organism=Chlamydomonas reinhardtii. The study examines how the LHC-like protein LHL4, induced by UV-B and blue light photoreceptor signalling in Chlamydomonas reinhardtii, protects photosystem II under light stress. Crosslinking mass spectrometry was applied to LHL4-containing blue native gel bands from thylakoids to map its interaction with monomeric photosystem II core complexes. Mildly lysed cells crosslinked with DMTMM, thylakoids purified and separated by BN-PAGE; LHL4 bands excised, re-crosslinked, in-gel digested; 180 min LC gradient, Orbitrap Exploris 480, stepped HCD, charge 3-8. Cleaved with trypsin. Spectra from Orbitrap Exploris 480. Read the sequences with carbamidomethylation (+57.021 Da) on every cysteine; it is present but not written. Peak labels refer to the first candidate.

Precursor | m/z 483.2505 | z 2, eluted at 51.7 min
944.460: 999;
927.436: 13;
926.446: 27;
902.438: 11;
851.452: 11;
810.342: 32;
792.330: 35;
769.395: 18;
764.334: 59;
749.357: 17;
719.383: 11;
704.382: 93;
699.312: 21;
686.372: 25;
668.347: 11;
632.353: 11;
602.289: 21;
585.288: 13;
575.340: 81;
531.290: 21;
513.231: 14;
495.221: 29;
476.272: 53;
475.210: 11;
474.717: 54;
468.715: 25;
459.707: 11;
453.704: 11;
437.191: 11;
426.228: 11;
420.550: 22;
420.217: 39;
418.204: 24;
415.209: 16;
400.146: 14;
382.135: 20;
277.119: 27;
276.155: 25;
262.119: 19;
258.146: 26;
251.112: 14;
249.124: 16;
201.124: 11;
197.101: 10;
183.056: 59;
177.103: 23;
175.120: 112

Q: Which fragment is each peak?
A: 276.16: y2 +EK; 476.27: y4 +SI; 575.34: y5 +V; 704.38: y6 +E; 851.45: y7 +F; 426.23: y7++; 262.12: b3 +GGF; 258.15: y2-H2O; 686.37: y6-H2O

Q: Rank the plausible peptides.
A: GGFEVSIEK (firm, 99%)

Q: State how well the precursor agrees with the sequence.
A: Expected m/z 483.2506; deviation -0.1 ppm.

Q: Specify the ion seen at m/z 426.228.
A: m/z 426.228: y7++, the last 7 residues (FEVSIEK), charge 2+.

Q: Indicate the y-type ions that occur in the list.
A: y2, y4, y5, y6 and y7.

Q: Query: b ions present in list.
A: b3.